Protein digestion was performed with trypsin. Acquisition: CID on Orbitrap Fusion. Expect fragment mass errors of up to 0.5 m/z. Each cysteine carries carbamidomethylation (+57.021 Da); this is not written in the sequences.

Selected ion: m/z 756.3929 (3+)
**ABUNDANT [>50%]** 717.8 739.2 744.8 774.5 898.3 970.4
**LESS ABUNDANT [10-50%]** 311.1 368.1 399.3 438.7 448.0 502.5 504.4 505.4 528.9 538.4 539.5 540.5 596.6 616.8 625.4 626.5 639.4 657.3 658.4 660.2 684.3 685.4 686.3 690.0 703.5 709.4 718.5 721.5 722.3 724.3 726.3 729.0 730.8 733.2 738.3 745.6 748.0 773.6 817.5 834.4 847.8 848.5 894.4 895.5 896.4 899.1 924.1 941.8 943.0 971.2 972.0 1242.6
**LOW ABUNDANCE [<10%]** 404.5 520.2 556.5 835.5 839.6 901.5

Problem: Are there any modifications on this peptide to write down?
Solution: No.

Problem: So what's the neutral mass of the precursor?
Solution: 2266.157 Da, the result of (m/z minus 1.00728) times 3.

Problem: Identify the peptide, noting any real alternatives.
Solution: EAQGSTFLGQGIAIPHGTPETR (prob. 99%)

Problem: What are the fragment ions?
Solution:
502.5 → y4
660.2 → y6
399.3 → y7 2+
894.4 → y8
504.4 → y9 2+
596.6 → y11 2+
717.8 → y14 2+
847.8 → y16 2+
898.3 → y17 2+
941.8 → y18 2+
970.4 → y19 2+
690.0 → y20 3+
721.5 → b7
834.4 → b8
311.1 → b3-H2O
368.1 → b4-H2O
817.5 → b8-NH3
895.5 → y8 13C

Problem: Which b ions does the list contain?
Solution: b7 and b8.

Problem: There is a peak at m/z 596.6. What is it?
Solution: m/z 596.6 is y11 2+: the last 11 residues (IAIPHGTPETR), charge 2+.